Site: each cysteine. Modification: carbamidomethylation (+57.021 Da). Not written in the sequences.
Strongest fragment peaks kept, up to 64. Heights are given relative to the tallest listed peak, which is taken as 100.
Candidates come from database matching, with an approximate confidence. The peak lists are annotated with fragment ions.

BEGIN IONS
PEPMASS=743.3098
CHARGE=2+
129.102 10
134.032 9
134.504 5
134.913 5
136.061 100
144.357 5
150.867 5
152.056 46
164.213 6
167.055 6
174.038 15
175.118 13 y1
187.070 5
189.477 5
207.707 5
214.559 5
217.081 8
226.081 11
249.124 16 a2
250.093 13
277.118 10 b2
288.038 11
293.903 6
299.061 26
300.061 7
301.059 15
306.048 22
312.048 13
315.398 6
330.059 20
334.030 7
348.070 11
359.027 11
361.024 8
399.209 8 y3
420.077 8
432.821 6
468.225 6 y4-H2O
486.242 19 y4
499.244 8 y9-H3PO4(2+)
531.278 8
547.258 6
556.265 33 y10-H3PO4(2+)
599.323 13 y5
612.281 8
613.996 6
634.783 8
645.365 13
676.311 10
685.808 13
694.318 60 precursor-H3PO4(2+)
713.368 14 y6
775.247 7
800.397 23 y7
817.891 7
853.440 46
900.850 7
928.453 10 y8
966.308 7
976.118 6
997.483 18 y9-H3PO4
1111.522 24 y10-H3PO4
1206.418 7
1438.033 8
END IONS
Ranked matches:
1. FENS(+79.97)QSNLSSHR [98%]
Mods: phosphorylation on S4
Elemental formula: C57H89N20O25P
Mass error: +0.3 ppm
Matched intensity: 31%
Residues the ladder does not order: F1-E2, N3-S4, S10-H11

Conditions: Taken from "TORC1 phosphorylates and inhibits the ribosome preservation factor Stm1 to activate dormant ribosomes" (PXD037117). Species listed for the study: Saccharomyces cerevisiae and Homo sapiens. Recorded for this sample: extract: phosphopeptides (Fe(III)-IMAC enrichment). The spectra were recorded on Orbitrap Fusion Lumos.